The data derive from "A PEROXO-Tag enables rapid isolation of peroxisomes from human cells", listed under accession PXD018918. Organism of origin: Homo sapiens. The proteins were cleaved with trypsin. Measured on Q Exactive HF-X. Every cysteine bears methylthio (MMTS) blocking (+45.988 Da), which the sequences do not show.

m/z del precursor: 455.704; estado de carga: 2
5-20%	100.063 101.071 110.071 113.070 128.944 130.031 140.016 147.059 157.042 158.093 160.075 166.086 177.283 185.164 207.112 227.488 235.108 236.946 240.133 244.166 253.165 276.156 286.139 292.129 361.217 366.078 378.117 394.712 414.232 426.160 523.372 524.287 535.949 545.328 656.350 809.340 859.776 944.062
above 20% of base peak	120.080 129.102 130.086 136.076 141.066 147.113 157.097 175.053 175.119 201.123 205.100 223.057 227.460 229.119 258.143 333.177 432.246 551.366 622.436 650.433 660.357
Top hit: TCDLVGEK (99%)
Modifications: only the fixed ones
Matched intensity: 36%
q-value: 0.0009
Protein: Cation-dependent mannose-6-phosphate receptor (M6PR, P20645)
Protein positions: 31-38
Order not fixed by the main ion series: T1-C2
Fragment matches:
y3: 333.177
y1: 147.113
y1-18: 129.102
a2: 223.057
y1-17: 130.086
y4: 432.246
y2-18: 258.143
y6: 660.357
y2: 276.156
internal-CDL: 378.117
b3: 366.078
y5: 545.328
internal-VGE: 286.139
y4-18: 414.232